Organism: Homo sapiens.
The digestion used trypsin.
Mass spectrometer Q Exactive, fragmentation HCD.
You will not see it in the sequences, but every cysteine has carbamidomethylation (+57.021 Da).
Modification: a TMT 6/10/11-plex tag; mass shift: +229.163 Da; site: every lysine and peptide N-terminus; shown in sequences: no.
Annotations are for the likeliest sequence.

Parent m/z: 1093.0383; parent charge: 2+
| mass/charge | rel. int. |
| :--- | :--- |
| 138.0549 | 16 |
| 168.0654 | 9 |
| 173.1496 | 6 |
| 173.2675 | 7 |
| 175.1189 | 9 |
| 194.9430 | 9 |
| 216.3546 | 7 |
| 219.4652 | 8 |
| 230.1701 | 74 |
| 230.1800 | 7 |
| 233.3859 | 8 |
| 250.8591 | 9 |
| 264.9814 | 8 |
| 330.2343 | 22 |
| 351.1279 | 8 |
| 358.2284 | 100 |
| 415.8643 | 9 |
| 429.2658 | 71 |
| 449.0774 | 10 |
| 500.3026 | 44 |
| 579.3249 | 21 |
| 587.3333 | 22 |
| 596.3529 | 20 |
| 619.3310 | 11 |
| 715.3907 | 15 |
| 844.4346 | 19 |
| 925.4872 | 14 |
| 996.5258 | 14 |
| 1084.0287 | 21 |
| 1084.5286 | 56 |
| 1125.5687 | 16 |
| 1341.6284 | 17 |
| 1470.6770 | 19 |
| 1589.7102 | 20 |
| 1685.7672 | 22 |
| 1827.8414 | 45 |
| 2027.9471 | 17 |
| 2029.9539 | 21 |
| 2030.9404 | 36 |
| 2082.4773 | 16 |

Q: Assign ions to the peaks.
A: 175.1189 y(1), 230.1701 whole tag, 330.2343 a(1), 358.2284 b(1), 429.2658 b(2), 500.3026 b(3), 579.3249 y(6)-NH3, 587.3333 b(4), 596.3529 y(6), 715.3907 b(5), 844.4346 b(6), 925.4872 y(11), 996.5258 y(12), 1084.0287 p-H2O++, 1084.5286 p-NH3++, 1125.5687 y(13), 1341.6284 y(15), 1470.6770 y(16), 1589.7102 b(15), 1685.7672 y(18), 1827.8414 y(20)

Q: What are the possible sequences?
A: QAASQESEEAGGTGGPPAGVR
Estimated probability: 0.99
Runners-up: -

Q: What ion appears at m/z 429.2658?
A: Identity of m/z 429.2658: b(2) - the first 2 residues (QA), charge 1+.

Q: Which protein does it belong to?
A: KN motif and ankyrin repeat domain-containing protein 2 (KANK2, Q63ZY3), residues 460 to 480.

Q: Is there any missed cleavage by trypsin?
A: There are none.

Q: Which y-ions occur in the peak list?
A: y1, y6, y11, y12, y13, y15, y16, y18 and y20.